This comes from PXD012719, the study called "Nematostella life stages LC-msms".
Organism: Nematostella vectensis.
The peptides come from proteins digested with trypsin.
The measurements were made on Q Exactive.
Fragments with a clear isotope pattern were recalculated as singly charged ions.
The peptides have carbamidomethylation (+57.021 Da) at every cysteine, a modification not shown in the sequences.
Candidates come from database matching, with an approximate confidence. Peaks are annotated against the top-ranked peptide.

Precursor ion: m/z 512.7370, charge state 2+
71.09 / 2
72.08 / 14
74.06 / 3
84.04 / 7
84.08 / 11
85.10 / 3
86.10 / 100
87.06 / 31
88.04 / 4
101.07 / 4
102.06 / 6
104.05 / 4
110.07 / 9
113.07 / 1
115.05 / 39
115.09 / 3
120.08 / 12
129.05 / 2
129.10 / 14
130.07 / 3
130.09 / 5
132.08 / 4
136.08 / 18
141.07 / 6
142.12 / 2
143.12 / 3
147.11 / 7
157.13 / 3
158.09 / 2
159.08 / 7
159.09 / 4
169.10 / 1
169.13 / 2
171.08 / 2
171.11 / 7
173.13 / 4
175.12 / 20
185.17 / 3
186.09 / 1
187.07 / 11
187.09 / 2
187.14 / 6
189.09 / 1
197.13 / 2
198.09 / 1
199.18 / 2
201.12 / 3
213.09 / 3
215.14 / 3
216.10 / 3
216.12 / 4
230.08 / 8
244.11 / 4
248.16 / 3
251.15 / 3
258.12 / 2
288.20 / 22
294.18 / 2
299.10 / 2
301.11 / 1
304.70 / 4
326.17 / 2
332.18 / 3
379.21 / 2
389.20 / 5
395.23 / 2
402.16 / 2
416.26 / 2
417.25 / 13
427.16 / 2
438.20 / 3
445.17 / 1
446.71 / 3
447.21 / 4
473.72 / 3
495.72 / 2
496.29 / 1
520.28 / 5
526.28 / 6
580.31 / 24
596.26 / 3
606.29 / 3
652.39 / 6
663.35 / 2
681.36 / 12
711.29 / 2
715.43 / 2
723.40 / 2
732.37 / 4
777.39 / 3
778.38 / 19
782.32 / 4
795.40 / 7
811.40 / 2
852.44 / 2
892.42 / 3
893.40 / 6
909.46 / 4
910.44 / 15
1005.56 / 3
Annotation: 74.06 is imm(T), 84.04 is imm(E-H2O), 86.10 is imm(L/I), 87.06 is a1, 88.04 is imm(D), 102.06 is imm(E), 115.05 is b1, 136.08 is imm(Y), 158.09 is y1-NH3, 175.12 is y1, 198.09 is int. NT-H2O, 216.10 is int. NT, 230.08 is b2, 288.20 is y2, 332.18 is y5-H2O^2+, 389.20 is y6-H2O^2+, 417.25 is y3, 427.16 is b4-H2O, 445.17 is b4, 446.71 is y7-H2O^2+, 447.21 is y7-NH3^2+, 580.31 is y4, 663.35 is y5-H2O, 681.36 is y5, 777.39 is y6-H2O, 778.38 is y6-NH3, 795.40 is y6, 892.42 is y7-H2O, 893.40 is y7-NH3, 910.44 is y7
Candidate: (carb)-ADNTYELR [strong]
Precursor mass error: -2.6 ppm
Explained intensity: 59%
Bond coverage: 7 of 7
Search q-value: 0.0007
Order not fixed by the main ion series: none